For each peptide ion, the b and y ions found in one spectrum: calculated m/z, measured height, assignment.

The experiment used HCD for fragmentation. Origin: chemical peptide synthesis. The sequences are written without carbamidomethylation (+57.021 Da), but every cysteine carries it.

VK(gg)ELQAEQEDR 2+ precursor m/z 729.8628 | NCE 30
175.119 [0.15] y1
290.146 [0.13] y2
342.214 [0.17] b2
471.256 [0.13] b3
547.247 [0.12] y4
584.340 [0.09] b4
676.290 [0.15] y5
680.329 [0.24] y10++
747.327 [0.35] y6
875.385 [0.45] y7
988.469 [0.51] y8
1117.512 [1.00] y9

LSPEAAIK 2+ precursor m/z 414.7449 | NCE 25
147.113 [0.03] y1
201.123 [0.22] b2
314.687 [1.00] y6++
331.234 [0.01] y3
358.203 [0.05] y7++
402.271 [0.06] y4
531.314 [0.05] y5
569.293 [0.01] b6
628.366 [0.68] y6
715.398 [0.12] y7

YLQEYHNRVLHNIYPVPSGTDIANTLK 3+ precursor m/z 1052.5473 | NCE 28
147.113 [0.08] y1
277.155 [0.05] b2
405.213 [0.08] b3
475.287 [0.05] y4
546.325 [0.12] y5
558.798 [0.12] y11++
727.370 [0.27] b11++
784.392 [1.00] b12++
834.378 [0.05] b6
840.934 [0.73] b13++
922.466 [0.52] b14++
932.505 [0.08] y9
1020.526 [0.27] b16++
1116.589 [0.77] y11
1203.591 [0.08] b9
1215.658 [0.05] y12
1249.117 [0.05] b21++
1311.693 [0.08] y23++
1312.711 [0.77] y13
1316.675 [0.22] b10
1475.774 [0.25] y14

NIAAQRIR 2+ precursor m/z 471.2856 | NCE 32
175.119 [0.89] y1
228.134 [0.89] b2
286.685 [0.02] y4++
288.203 [0.18] y2
299.171 [0.33] b3
322.204 [0.09] y5++
357.722 [0.42] y6++
370.208 [0.05] b4
414.264 [0.33] y7++
444.304 [0.07] y3
572.363 [0.11] y4
643.400 [0.31] y5
654.368 [0.42] b6
714.437 [1.00] y6
767.452 [0.25] b7

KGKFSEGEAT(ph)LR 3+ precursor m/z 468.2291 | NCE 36
175.119 [1.00] y1
186.124 [0.57] b2
231.147 [0.04] b4++
235.112 [0.08] y3++
288.203 [0.71] y2
314.219 [0.12] b3
461.287 [0.04] b4
540.254 [0.08] y4
734.383 [0.12] b7
863.426 [0.06] b8

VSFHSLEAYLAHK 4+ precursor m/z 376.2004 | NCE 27
142.589 [0.01] y2++
147.113 [0.13] y1
178.108 [0.03] y3++
187.108 [0.08] b2
234.650 [0.14] y4++
284.172 [0.61] y2
316.182 [0.24] y5++
351.700 [0.11] y6++
355.209 [0.94] y3
390.208 [0.09] y10+++
400.701 [0.02] b7++
416.222 [0.02] y7++
436.219 [0.02] b8++
439.231 [0.06] y11+++
468.242 [0.09] y12+++
468.293 [1.00] y4
471.235 [0.03] b4
516.280 [0.05] y9++
558.267 [0.02] b5
574.293 [0.03] b10++
584.809 [0.21] y10++
631.356 [0.51] y5
658.343 [0.01] y11++
671.351 [0.02] b6
702.393 [0.25] y6
800.394 [0.08] b7
831.436 [0.10] y7
871.431 [0.09] b8
944.520 [0.03] y8
1031.552 [0.03] y9

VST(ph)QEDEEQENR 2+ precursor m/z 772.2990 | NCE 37
175.119 [0.15] y1
187.108 [0.16] b2
289.162 [0.36] y2
368.122 [0.04] b3
418.204 [0.28] y3
546.263 [0.43] y4
675.306 [0.49] y5
804.348 [0.51] y6
919.375 [1.00] y7
1048.418 [0.95] y8
1176.476 [0.32] y9

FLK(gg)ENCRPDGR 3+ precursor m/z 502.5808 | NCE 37
175.119 [0.07] y1
232.140 [1.00] y2
261.160 [0.05] b2
347.167 [0.02] y3
380.680 [0.04] y6++
437.701 [0.24] y7++
444.220 [0.25] y4
502.222 [0.56] y8++
503.298 [0.05] b3
623.291 [0.92] y9++
679.833 [0.45] y10++
760.352 [0.01] y6

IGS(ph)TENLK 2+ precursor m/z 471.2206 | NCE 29
147.113 [0.42] y1
171.113 [0.69] b2
260.197 [0.22] y2
338.111 [0.12] b3
374.240 [0.42] y3
503.282 [0.39] y4
604.330 [0.60] y5
682.244 [0.06] b6
771.328 [0.41] y6
828.350 [1.00] y7

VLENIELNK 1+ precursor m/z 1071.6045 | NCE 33
147.113 [0.07] y1
213.160 [0.42] b2
261.156 [0.52] y2
342.202 [0.39] b3
374.240 [0.43] y3
456.245 [1.00] b4
503.282 [0.70] y4
569.329 [0.64] b5
616.366 [0.29] y5
698.372 [0.46] b6
730.409 [0.28] y6
811.456 [0.13] b7
859.452 [0.18] y7